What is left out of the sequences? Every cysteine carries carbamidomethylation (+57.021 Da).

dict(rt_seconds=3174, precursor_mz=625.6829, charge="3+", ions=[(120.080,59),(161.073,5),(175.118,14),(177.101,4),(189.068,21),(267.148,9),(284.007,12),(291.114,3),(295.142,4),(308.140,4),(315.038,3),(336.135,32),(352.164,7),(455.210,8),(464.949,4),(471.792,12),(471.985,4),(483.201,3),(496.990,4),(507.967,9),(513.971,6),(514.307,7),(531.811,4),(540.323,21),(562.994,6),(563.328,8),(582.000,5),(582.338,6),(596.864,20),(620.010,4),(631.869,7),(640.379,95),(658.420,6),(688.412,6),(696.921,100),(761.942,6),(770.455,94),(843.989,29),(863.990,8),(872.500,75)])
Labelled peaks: [(175.12, "y1"), (658.42, "y6"), (471.79, "y8(2+)"), (540.32, "y9(2+)"), (596.86, "y10(2+)"), (640.38, "y11(2+)"), (696.92, "y12(2+)"), (770.46, "y13(2+)"), (513.97, "y13(3+)"), (843.99, "y14(2+)"), (562.99, "y14(3+)"), (872.50, "y15(2+)"), (582.00, "y15(3+)"), (189.07, "b2"), (336.14, "b3"), (483.20, "b4"), (531.81, "y9-17(2+)"), (631.87, "y11-17(2+)"), (688.41, "y12-17(2+)"), (761.94, "y13-17(2+)"), (863.99, "y15-17(2+)"), (161.07, "a2"), (308.14, "a3"), (455.21, "a4"), (620.01, "prec-17(3+)"), (267.15, "internal FF-28"), (295.14, "internal FF"), (352.16, "internal GFF"), (120.08, "imm. F"), (514.31, "y13(3+) M+1"), (563.33, "y14(3+) M+1"), (582.34, "y15(3+) M+1")]
Proposed sequence: MGFFLSLHQRGLTVLR (99%)
Modified residues: none; Calculated monoisotopic mass: 1874.0349 Da; Precursor mass error: -4.3 ppm; Explained intensity: 94%; Observed mass: 1874.027 Da

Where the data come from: The sample was prepared from Homo sapiens. Digest: trypsin. Fragmentation: HCD.